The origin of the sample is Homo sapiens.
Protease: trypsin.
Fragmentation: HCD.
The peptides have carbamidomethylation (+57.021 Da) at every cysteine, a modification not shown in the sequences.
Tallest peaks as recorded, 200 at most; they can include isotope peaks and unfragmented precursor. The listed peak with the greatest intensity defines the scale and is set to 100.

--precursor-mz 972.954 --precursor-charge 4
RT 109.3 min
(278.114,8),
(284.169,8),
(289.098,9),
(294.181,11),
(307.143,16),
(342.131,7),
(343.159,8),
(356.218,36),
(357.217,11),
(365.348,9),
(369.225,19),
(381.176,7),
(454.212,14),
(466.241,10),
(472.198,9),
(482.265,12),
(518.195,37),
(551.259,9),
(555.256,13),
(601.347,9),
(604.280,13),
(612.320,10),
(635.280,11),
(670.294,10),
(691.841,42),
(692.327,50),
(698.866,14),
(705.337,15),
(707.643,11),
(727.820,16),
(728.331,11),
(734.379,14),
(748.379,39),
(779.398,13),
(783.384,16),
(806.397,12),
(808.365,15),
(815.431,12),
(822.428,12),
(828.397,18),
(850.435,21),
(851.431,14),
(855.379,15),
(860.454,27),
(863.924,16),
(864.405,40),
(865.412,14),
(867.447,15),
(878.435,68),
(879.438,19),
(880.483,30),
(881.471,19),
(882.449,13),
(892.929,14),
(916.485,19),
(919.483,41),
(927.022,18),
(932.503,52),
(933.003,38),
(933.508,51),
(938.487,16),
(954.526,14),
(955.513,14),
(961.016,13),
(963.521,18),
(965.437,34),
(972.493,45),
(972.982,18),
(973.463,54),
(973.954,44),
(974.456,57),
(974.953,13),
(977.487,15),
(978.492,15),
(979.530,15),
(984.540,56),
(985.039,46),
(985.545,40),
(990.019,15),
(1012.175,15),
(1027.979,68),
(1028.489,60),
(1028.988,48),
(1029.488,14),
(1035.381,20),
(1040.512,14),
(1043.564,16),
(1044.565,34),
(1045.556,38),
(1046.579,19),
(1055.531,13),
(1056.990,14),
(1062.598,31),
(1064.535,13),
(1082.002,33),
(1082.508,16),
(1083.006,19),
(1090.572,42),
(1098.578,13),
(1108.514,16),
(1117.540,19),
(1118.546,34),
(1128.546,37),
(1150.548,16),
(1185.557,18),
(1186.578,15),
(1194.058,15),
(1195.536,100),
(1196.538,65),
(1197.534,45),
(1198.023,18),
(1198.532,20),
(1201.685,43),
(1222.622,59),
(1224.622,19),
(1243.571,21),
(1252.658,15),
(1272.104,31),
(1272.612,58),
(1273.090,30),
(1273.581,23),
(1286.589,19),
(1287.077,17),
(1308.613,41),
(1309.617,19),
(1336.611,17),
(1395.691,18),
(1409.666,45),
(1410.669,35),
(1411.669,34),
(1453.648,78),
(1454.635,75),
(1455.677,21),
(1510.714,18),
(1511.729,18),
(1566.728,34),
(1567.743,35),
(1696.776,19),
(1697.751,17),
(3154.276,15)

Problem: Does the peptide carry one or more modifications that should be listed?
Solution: The answer is no.

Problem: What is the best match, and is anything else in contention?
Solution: IKDLNEHIVCCLCAGYFVDATTITECLHTFCK (near certain)

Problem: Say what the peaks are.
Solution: 289.10 int CAG, 307.14 y2+, 357.22 int KDL, 454.21 y3+, 482.27 b8++, 555.26 y4+, 691.84 b11++, 692.33 y5+, 705.34 y11++, 748.38 b12++, 828.40 b13++, 850.44 b7+, 855.38 b14-NH3++, 863.92 b14++, 963.52 b8+, 965.44 y7+, 1044.57 b9-H2O+, 1045.56 b9-NH3+, 1062.60 b9+, 1082.00 y18++, 1082.51 y18++ isotope, 1083.01 y18++ 2nd isotope, 1108.51 y19-H2O++, 1117.54 y19++, 1195.54 y9+, 1196.54 y9+ isotope, 1197.53 y9+ 2nd isotope, 1198.53 y9+ 3rd isotope, 1222.62 b10+, 1308.61 y10+, 1309.62 y10+ isotope, 1409.67 y11+, 1410.67 y11+ isotope, 1411.67 y11+ 2nd isotope, 1510.71 y12+, 1511.73 y12+ isotope, 1696.78 y14+

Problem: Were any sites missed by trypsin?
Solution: Missed after K2; count 1.

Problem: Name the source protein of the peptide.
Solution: Polycomb group RING finger protein 1 (PCGF1, Q9BSM1), residues 38 to 69.

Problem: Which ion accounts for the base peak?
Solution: Assignment for m/z 1195.536: y9+, i.e. the last 9 residues (TECLHTFCK), charge 1+.

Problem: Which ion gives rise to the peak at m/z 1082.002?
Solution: The peak at m/z 1082.002 belongs to y18++, i.e. the last 18 residues (GYFVDATTITECLHTFCK), charge 2+.